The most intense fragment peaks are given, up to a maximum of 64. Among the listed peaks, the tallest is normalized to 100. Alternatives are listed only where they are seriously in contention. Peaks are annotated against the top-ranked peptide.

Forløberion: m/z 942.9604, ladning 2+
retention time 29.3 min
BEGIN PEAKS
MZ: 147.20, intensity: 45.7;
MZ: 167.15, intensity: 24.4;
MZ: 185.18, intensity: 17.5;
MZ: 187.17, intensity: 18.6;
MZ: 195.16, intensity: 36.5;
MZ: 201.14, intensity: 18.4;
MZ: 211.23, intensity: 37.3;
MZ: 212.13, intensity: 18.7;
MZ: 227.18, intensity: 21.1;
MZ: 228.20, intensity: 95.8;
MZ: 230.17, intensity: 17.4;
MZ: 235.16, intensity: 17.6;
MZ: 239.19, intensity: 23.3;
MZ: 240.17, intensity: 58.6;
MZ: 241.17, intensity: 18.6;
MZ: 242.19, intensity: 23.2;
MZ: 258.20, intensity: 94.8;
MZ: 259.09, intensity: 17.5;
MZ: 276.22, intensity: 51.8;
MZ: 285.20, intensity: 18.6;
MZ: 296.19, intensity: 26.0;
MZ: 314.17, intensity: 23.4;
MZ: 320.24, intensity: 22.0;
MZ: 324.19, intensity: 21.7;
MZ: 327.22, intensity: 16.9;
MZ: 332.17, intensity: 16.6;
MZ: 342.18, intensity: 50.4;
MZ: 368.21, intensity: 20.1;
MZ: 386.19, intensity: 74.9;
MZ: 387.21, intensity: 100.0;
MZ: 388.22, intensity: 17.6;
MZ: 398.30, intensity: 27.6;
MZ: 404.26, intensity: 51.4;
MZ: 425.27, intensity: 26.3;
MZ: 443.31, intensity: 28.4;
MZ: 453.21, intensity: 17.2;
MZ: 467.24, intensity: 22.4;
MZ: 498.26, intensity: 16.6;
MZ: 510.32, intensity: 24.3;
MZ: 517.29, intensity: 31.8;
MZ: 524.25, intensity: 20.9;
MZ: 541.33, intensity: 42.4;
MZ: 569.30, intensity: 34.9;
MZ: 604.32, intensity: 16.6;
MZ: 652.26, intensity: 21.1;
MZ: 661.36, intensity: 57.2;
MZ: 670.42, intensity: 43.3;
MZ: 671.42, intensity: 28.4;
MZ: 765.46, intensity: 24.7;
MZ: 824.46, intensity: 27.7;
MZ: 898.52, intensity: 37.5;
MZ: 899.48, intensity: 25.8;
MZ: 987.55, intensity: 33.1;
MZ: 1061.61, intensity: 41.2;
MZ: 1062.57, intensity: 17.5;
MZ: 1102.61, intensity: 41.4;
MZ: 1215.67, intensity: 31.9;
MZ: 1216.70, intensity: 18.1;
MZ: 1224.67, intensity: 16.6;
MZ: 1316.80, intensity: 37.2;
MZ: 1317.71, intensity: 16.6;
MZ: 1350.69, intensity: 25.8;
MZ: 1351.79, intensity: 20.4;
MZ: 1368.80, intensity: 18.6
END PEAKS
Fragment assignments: 147.20 y1; 211.23 b2-17; 228.20 b2; 258.20 y2-18; 276.22 y2; 387.21 y3-17; 388.22 y3-17+i; 404.26 y3; 517.29 y4; 541.33 a5; 569.30 b5; 604.32 y5; 661.36 y6; 670.42 b6; 765.46 b7-18; 824.46 y7; 898.52 b8; 899.48 b8+i; 987.55 y8; 1061.61 b9; 1062.57 b9+i; 1102.61 y9; 1215.67 y10; 1216.70 y10+i; 1224.67 b10; 1316.80 y11; 1317.71 y11+i; 1350.69 b12-18; 1351.79 b12-18+i; 1368.80 b12
Top candidate: VQFGHTIDYYGSIQEK (very strong)
Monoisotopic mass: 1883.9054 Da
Cleavages seen: 12 of 15
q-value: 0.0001
From protein: Very long-chain specific acyl-CoA dehydrogenase, mitochondrial (LOC412025, A0A7M7GP99)
Residues: 346-361
Species: Apis mellifera
Residues whose order the peaks leave open: V1-Q2, F3-H5

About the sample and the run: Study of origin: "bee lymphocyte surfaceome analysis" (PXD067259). The analysed material came from Apis mellifera. Sample conditions: material: hemocytes; extract: cell-surface tryptic shaving peptides. Proteolysis was carried out with trypsin. MS/MS on Orbitrap Exploris 240, fragmentation by HCD. Fragment tolerance: 0.5 m/z.